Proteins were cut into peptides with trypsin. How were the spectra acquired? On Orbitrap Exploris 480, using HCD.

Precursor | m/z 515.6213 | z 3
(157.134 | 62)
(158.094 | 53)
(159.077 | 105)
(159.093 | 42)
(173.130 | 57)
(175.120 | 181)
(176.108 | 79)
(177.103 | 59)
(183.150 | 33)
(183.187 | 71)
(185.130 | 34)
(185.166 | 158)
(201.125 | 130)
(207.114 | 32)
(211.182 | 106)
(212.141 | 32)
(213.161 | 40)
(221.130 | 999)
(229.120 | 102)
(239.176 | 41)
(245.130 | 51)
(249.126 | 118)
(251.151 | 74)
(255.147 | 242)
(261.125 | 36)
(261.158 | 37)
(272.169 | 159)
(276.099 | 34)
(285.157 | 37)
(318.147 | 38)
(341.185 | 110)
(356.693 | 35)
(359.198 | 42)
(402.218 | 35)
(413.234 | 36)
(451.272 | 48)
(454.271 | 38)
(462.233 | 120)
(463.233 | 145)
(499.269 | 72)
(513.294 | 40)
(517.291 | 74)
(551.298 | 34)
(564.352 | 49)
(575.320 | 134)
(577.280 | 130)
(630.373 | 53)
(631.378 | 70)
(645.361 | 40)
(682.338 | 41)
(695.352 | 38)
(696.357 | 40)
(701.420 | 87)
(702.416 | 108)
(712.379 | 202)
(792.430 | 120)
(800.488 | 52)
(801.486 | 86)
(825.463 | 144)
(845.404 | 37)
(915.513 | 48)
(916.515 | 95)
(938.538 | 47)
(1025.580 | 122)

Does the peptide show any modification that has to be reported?
No, none.

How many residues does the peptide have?
Its length is 14 residues.

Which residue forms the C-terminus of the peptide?
Lysine (K).

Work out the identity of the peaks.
[(261.158, "y2 +NK"), (462.233, "y4 +SN"), (575.320, "y5 +L"), (712.379, "y6 +H"), (356.693, "y6 2+"), (825.463, "y7 +I"), (413.234, "y7 2+"), (1025.580, "y9 +SI"), (513.294, "y9 2+"), (249.126, "b2 +TF"), (695.352, "y6-NH3"), (318.147, "b3-H2O"), (221.130, "a2"), (359.198, "SALS internal"), (451.272, "SIIH internal")]

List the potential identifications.
TFSALSIIHLSNNK
Match confidence: near certain
Looks chimeric with: IDVALWGVR, 2+, precursor 514.80. Ions: y1 175.120, b2 229.120, y4 517.291, y5 630.373, y7 800.488, y8 915.513